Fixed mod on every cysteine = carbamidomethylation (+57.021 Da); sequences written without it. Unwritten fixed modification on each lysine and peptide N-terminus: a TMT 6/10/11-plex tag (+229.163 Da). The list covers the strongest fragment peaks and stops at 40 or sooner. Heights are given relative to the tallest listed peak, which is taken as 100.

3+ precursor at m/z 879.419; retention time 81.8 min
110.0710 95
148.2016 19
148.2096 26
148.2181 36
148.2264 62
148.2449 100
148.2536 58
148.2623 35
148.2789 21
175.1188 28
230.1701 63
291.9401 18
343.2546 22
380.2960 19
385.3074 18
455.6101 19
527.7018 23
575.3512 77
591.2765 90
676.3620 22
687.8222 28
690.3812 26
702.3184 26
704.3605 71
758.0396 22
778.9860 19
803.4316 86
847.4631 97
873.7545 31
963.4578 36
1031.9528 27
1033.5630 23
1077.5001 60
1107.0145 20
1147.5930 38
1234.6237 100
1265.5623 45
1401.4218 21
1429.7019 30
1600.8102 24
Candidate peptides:
- NSCIVCNMGHSNTEIDVTSLR [99%]
Mods: only the fixed ones; Calculated monoisotopic mass: 2635.2355 Da; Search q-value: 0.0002; Source protein: S-adenosyl-L-homocysteine hydrolase NAD binding domain-containing protein (AHCYL1, A0ABI7Y994); Protein positions: 359-379; Measured neutral mass: 2635.235 Da
Fragment assignments:
m/z 1234.6237: y11
m/z 110.0710: imm(H)
m/z 591.2765: b3
m/z 803.4316: b5
m/z 575.3512: y5
m/z 704.3605: b4
m/z 230.1701: tag ion
m/z 1077.5001: b7
m/z 1265.5623: b9
m/z 1147.5930: y10
m/z 963.4578: b6
m/z 175.1188: y1
m/z 690.3812: y6
m/z 676.3620: a4

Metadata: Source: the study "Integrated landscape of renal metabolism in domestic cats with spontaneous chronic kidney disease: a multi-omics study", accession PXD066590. Species of origin: Felis catus. Digestion of the proteins employed trypsin. Recorded on Orbitrap Fusion Lumos.